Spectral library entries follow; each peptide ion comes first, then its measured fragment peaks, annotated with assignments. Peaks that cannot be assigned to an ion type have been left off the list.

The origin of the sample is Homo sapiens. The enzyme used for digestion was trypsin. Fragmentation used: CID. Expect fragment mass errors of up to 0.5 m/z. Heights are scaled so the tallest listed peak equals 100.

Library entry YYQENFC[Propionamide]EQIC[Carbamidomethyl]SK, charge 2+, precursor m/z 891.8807
299.36 12 a2+
394.35 41 y3+
395.30 11 y3+ isotope
455.21 13 b3+
507.35 28 y4+
584.39 15 b4+
618.42 8 y5-NH3+
635.44 28 y5+
681.49 13 b5-NH3+
698.46 22 b5+
699.62 10 b5+ isotope
729.19 90 y11++
764.57 29 y6+
765.67 9 y6+ isotope
810.73 20 y12++
828.51 34 b6-NH3+
829.52 13 b6-NH3+ isotope
845.47 40 b6+
846.55 13 b6+ isotope
938.62 100 y7+
939.60 53 y7+ isotope
1019.60 11 b7+
1085.63 43 y8+
1086.67 26 y8+ isotope
1148.61 12 b8+
1149.67 8 b8+ isotope
1199.71 58 y9+
1200.63 34 y9+ isotope
1276.59 16 b9+
1277.73 13 b9+ isotope
1328.71 51 y10+
1329.77 28 y10+ isotope
1389.74 42 b10+
1390.87 20 b10+ isotope
1456.81 10 y11+
1549.90 19 b11+
1550.85 11 b11+ isotope
Reliability: 90%